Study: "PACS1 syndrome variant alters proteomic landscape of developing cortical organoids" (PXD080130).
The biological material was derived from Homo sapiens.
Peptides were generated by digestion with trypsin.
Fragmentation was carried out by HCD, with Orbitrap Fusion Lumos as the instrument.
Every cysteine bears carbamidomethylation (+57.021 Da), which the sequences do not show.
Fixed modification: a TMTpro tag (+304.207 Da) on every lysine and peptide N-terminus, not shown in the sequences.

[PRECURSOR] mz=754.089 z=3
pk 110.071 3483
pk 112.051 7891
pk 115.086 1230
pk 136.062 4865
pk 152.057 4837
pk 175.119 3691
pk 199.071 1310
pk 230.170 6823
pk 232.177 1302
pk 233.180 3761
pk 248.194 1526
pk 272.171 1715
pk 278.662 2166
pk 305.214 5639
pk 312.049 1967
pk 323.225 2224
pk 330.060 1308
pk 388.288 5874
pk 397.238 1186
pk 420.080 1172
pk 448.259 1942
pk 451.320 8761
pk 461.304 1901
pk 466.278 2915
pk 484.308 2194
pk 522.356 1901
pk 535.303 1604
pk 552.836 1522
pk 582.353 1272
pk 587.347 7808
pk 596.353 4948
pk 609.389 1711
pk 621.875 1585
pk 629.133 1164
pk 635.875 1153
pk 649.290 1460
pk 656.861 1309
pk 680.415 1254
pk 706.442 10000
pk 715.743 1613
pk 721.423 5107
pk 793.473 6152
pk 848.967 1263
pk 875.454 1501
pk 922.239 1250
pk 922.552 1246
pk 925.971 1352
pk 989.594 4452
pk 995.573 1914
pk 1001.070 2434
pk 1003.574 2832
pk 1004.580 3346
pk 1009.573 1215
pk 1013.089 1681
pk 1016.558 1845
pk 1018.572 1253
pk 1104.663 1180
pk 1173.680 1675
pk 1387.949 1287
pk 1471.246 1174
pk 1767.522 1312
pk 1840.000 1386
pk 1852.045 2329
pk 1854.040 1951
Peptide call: TEKHS[+79.9663]PVSPSAK
Certainty: 0.99
PTMs: phosphorylation on S5
Molecular formula: C78[13C]21H166N19[15N]6O31P
Monoisotopic mass: 2259.2446 Da
Intensity explained: 38%
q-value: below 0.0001
From protein: Ankyrin-2 (ANK2, Q01484)
Position in protein: 1851-1862
Taxon: Homo sapiens
Observed mass: 2259.245 Da
Order not fixed by the main ion series: T1-E2, P6-V7
Peak assignments:
pk 110.071 3483 = immonium H
pk 112.051 7891 = none
pk 115.086 1230 = none
pk 136.062 4865 = none
pk 152.057 4837 = none
pk 175.119 3691 = none
pk 199.071 1310 = none
pk 230.170 6823 = none
pk 232.177 1302 = none
pk 233.180 3761 = none
pk 248.194 1526 = none
pk 272.171 1715 = none
pk 278.662 2166 = none
pk 305.214 5639 = whole tag
pk 312.049 1967 = none
pk 323.225 2224 = none
pk 330.060 1308 = none
pk 388.288 5874 = none
pk 397.238 1186 = y5++
pk 420.080 1172 = none
pk 448.259 1942 = none
pk 451.320 8761 = y1
pk 461.304 1901 = none
pk 466.278 2915 = none
pk 484.308 2194 = b3++
pk 522.356 1901 = y2
pk 535.303 1604 = b2
pk 552.836 1522 = b4++
pk 582.353 1272 = none
pk 587.347 7808 = b5-H3PO4++
pk 596.353 4948 = none
pk 609.389 1711 = y3
pk 621.875 1585 = none
pk 629.133 1164 = none
pk 635.875 1153 = b6-H3PO4++
pk 649.290 1460 = none
pk 656.861 1309 = none
pk 680.415 1254 = none
pk 706.442 10000 = y4
pk 715.743 1613 = none
pk 721.423 5107 = parent-H3PO4+++
pk 793.473 6152 = y5
pk 848.967 1263 = none
pk 875.454 1501 = none
pk 922.239 1250 = none
pk 922.552 1246 = none
pk 925.971 1352 = none
pk 989.594 4452 = y7
pk 995.573 1914 = none
pk 1001.070 2434 = none
pk 1003.574 2832 = none
pk 1004.580 3346 = none
pk 1009.573 1215 = none
pk 1013.089 1681 = none
pk 1016.558 1845 = none
pk 1018.572 1253 = none
pk 1104.663 1180 = b4
pk 1173.680 1675 = b5-H3PO4
pk 1387.949 1287 = none
pk 1471.246 1174 = none
pk 1767.522 1312 = none
pk 1840.000 1386 = none
pk 1852.045 2329 = none
pk 1854.040 1951 = none